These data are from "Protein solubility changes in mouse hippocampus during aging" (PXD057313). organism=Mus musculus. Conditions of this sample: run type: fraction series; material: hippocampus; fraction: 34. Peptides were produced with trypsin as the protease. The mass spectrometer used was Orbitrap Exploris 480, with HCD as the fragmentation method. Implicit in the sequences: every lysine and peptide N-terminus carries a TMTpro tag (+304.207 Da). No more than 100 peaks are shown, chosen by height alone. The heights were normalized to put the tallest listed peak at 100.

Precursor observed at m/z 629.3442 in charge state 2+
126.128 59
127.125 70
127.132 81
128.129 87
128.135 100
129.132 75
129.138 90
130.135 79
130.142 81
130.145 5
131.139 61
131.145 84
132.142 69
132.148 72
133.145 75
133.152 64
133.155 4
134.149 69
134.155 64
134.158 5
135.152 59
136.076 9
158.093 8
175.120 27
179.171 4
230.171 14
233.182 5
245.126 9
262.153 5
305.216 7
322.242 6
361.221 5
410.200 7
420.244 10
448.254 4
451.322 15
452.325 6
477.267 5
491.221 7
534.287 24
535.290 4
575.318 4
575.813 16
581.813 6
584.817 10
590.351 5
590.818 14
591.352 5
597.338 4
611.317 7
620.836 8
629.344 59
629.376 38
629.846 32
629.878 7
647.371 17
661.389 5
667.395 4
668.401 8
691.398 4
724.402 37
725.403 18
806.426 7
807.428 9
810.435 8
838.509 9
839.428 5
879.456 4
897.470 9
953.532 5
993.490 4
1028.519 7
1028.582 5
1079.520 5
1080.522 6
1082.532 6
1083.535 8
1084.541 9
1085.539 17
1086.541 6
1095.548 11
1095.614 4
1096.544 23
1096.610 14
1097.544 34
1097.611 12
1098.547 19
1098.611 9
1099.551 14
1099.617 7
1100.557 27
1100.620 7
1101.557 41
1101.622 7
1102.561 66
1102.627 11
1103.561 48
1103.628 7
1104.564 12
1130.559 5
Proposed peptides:
* NDIYSVSR, probability 0.99
PTMs: only the fixed ones | Chemical formula: C48[13C]7H89N13[15N]2O18 | Calculated monoisotopic mass: 1256.6686 Da | Mass error: +4.2 ppm | Bond coverage: 7 of 7 | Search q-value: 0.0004 | Species: Mus musculus | Neutral mass: 1256.674 Da
Marked peaks: 126.13: reporter ion, 127.13: reporter ion, 127.13: reporter ion, 128.13: reporter ion, 128.14: reporter ion, 129.13: reporter ion, 129.14: reporter ion, 130.14: reporter ion, 130.14: reporter ion, 130.15: reporter ion, 131.14: reporter ion, 131.15: reporter ion, 132.14: reporter ion, 132.15: reporter ion, 133.15: reporter ion, 133.15: reporter ion, 133.16: reporter ion, 134.15: reporter ion, 134.16: reporter ion, 134.16: reporter ion, 135.15: reporter ion, 136.08: Y immonium, 158.09: y1-17, 175.12: y1, 245.13: y2-17, 262.15: y2, 305.22: intact tag, 361.22: y3, 448.25: y4, 534.29: b2, 535.29: b2 13C, 611.32: y5, 620.84: parent-17^2, 629.34: parent^2, 629.85: parent^2 13C, 647.37: b3, 724.40: y6, 725.40: y6 13C, 810.44: b4, 839.43: y7, 879.46: b5-18, 897.47: b5